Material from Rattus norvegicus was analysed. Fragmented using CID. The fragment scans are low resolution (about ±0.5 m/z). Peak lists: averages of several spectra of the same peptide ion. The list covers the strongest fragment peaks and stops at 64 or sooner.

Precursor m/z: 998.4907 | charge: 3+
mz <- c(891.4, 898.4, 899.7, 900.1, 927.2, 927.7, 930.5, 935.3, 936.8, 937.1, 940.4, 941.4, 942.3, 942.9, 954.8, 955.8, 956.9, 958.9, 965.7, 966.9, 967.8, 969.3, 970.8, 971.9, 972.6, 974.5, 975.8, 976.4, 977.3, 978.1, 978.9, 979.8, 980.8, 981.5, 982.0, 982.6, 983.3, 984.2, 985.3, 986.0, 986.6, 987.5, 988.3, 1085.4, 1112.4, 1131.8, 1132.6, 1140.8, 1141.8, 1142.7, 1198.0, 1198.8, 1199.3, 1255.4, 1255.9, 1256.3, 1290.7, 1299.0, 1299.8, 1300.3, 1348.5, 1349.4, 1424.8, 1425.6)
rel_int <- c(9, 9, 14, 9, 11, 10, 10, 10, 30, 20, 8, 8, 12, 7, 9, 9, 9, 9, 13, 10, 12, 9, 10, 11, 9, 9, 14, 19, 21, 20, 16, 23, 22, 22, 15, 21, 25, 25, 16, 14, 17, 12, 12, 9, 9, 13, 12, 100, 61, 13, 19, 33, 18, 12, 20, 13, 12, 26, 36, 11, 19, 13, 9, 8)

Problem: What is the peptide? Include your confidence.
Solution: GIQVSNDGPC(cam)LGSRKPNQPYEWISYK
Posterior probability: 0.99

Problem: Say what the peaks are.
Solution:
927.2	y15^2
1140.8	y19^2
1255.4	y21^2
1085.4	y8 or b20^2

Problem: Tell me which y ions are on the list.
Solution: y15, y19 and y21.

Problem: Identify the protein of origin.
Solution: Long-chain-fatty-acid--CoA ligase 1 (Acsl1, P18163), residues 100 to 125.

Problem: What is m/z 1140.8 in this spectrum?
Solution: The ion y19^2 accounts for m/z 1140.8: the last 19 residues (GPCLGSRKPNQPYEWISYK), charge 2+.